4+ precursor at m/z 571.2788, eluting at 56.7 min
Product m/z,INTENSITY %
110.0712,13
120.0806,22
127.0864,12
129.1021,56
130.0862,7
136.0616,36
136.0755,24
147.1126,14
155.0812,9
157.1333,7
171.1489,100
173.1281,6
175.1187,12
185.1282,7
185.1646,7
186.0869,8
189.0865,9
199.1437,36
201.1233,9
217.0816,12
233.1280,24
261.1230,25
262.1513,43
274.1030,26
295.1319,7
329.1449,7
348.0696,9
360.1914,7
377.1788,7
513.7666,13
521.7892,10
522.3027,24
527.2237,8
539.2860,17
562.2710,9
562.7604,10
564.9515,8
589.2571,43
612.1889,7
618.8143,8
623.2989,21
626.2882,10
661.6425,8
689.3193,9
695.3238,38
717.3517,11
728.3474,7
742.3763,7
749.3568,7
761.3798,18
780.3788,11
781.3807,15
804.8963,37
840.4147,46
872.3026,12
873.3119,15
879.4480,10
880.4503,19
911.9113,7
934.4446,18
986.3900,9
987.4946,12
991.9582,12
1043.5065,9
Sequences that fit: {"VVTDGMASGLDKDYLKPDDSR": "99%"}
PTMs: none; Elemental formula: C96H156N26O36S; Calculated monoisotopic mass: 2281.0896 Da; Precursor mass error: -1.5 ppm; Matched intensity: 51%; Bond coverage: 13 of 20; Source protein: Azurin (azu, P00282); Protein positions: 79-99; Precursor neutral mass: 2281.086 Da; Order not shown by the fragments: G5-M6, G9-D11, K12-L15, P17-D18
Fragment annotation: y(1) at 175.1187 | y(2) at 262.1513 | y(3) at 377.1788 | y(5) at 589.2571 | y(5)^2 at 295.1319 | y(6) at 717.3517 | y(10)^2 at 618.8143 | y(13)^2 at 761.3798 | y(14)^2 at 804.8963 | y(15)^2 at 840.4147 | y(17)^2 at 934.4446 | y(17)^3 at 623.2989 | y(18)^2 at 991.9582 | y(18)^3 at 661.6425 | y(19)^3 at 695.3238 | y(20)^3 at 728.3474 | b(2) at 199.1437 | a(2) at 171.1489 | int. VT-28 at 173.1281 | int. TD-28 at 189.0865 | int. VT at 201.1233 | int. TD at 217.0816 | int. TDG at 274.1030 | immonium Y at 136.0755

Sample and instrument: The sample was taken from Pseudomonas aeruginosa PAO1. Recorded for this sample: strain: PAO1; genotype: overexpression of pfkA-pfkB-pfpC (KKP) from pHERD20T; treatment: L-arabinose induction; medium: LB with ampicillin. Proteolysis: trypsin. Fragment spectra were generated by HCD and measured on Q Exactive HF.